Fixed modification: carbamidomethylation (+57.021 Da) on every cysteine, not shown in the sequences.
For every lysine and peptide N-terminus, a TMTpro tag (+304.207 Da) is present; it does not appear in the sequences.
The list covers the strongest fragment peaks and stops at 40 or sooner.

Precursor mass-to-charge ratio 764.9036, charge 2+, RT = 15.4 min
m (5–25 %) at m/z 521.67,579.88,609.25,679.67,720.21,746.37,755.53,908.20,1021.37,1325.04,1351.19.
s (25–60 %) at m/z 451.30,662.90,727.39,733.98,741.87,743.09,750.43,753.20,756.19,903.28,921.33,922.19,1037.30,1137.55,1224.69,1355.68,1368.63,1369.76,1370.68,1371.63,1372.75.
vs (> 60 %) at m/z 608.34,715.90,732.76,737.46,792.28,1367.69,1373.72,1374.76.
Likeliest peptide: STDEPS(fo)EK
Confidence in the match: 0.90
Modified residues: formylation on S6 | Elemental formula: C52[13C]14H107N11[15N]4O25 | Theoretical neutral mass: 1527.7914 Da | Matched intensity: 29% | Cleavages seen: 4 of 7 | Order taken from the database: T2-D3, P5-E7
Fragment matches: 451.30: y1 | 608.34: b3 | 609.25: b3 isotope | 737.46: b4 | 756.19: precursor-H2O++ | 792.28: y4 | 921.33: y5 | 922.19: y5 isotope | 1137.55: y7

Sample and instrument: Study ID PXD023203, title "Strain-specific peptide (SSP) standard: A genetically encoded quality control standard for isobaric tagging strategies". Species sampled: Mus musculus. Sample conditions: material: liver; mixed channels: liver from 8 mouse strains (129S1/SvImJ, A/J, C57BL/6J, CAST/EiJ, NOD/ShiLtJ, NZO/HlLtJ, PWK/PhJ, WSB/EiJ). The digesting enzyme was trypsin. Which instrument and fragmentation? Orbitrap Eclipse and CID. Fragment m/z values are accurate only to about 0.5.